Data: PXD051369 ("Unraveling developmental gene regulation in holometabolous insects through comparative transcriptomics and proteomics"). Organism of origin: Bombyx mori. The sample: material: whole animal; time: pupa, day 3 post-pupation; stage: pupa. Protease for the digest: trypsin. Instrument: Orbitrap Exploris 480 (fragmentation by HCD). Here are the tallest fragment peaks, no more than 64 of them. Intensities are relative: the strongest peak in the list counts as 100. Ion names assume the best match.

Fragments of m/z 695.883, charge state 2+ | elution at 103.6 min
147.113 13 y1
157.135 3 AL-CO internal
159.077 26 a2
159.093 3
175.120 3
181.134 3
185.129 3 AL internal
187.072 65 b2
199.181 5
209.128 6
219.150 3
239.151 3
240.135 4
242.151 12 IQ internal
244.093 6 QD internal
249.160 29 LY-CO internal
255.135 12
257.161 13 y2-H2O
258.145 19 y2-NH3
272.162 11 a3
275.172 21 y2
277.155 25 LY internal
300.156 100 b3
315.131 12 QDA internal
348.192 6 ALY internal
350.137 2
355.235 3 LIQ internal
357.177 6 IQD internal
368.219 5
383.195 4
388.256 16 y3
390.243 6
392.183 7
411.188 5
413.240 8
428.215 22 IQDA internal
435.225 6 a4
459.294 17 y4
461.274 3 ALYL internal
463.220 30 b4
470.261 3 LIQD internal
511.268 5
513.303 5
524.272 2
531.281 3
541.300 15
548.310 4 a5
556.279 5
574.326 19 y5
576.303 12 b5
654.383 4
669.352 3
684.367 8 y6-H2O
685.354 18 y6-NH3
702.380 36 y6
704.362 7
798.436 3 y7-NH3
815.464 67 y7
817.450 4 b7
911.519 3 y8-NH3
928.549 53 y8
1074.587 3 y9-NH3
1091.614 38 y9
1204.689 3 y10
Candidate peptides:
- DALYLIQDAIQK: 99%
Elemental formula: C63H103N15O20; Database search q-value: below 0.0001; Observed mass: 1389.751 Da; Order not fixed by the main ion series: D1-A2